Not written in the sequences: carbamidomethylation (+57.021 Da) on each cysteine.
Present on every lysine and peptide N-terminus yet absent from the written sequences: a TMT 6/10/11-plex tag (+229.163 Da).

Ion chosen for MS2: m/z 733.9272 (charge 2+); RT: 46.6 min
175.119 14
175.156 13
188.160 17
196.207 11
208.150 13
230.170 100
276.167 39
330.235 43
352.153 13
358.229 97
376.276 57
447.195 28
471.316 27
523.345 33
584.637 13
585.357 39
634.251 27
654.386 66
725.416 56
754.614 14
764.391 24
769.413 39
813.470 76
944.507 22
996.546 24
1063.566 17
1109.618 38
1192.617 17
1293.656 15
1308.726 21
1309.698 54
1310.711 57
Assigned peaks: 376.276 = y1 +K, 523.345 = y2 +F, 654.386 = y3 +M, 769.413 = y4 +D, 996.546 = y6 +NL, 1109.618 = y7 +L, 358.229 = b1 +Q, 471.316 = b2 +L, 585.357 = b3 +N, 813.470 = b5 +LD, 944.507 = b6 +M, 330.235 = a1, 725.416 = precursor-NH3++, 230.170 = whole tag
Sequence: QLNLDMFK
Probability: 99%
Modified residues: only the fixed ones
Molecular formula: C61[13C]8H113N13[15N]2O17S
Error: +2.0 ppm
Bonds covered: 7 of 7
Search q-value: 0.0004
From protein: Clavesin-1 (Clvs1, Q9D4C9)
Protein positions: 102-109
Species: Mus musculus
Residues the ladder does not order: none

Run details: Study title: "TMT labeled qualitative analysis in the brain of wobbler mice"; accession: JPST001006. Origin (species): Mus musculus. Conditions of this sample: material: brain; tmt mix: wobbler and wild type; fraction: 5. Proteolytic enzyme: trypsin. Acquisition was done on Q Exactive.